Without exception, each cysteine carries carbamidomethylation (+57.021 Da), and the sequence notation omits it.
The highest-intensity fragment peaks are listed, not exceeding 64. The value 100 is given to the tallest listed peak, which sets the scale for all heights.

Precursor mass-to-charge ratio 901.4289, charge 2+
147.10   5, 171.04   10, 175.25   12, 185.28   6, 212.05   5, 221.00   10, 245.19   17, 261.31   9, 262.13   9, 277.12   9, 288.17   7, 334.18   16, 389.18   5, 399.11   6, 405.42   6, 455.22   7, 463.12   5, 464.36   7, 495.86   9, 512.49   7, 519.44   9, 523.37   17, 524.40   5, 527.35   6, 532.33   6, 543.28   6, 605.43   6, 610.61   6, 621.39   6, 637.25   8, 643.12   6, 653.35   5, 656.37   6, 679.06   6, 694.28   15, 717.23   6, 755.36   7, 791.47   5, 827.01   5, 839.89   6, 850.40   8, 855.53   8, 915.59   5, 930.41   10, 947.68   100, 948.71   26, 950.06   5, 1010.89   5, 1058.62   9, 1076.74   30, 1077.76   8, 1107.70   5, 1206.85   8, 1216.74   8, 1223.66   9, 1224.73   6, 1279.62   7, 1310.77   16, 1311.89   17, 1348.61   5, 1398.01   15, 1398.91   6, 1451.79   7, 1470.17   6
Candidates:
1. GYLASSFEPGVGNNAYR, probability 0.99
PTMs: none; Chemical formula: C80H116N22O26; Calculated monoisotopic mass: 1800.8431 Da; Explained intensity: 60%; Bond coverage: 12 of 16; Precursor neutral mass: 1800.843 Da
Peak labels:
947.68 → y9
1076.74 → y10
948.71 → y9 13C
523.37 → y4
1311.89 → y12 13C
1310.77 → y12
334.18 → b3
1398.01 → y13
694.28 → y6
175.25 → y1
930.41 → y9-NH3
221.00 → b2
1223.66 → y11
1058.62 → y10-H2O
637.25 → y5
850.40 → y8
1077.76 → y10 13C
855.53 → b8
1451.79 → y14-NH3
464.36 → a5
1279.62 → b13
1398.91 → y13 13C
405.42 → b4
1224.73 → y11 13C
524.40 → y4 13C
791.47 → y15++

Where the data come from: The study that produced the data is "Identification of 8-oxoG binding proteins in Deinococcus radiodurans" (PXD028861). Sample: Deinococcus radiodurans R1 = ATCC 13939 = DSM 20539. Conditions of this sample: strain: R1 (ATCC 13939); material: whole-cell lysate; genotype: wild type; treatment: 8-oxoG-modified RNA bait; medium: TGY; time: harvested at OD600 0.8; extract: RNA affinity pull-down eluate. The peptides result from digestion with trypsin. Precursors were fragmented using HCD. Fragments were measured at unit resolution, so match them within 0.5 m/z.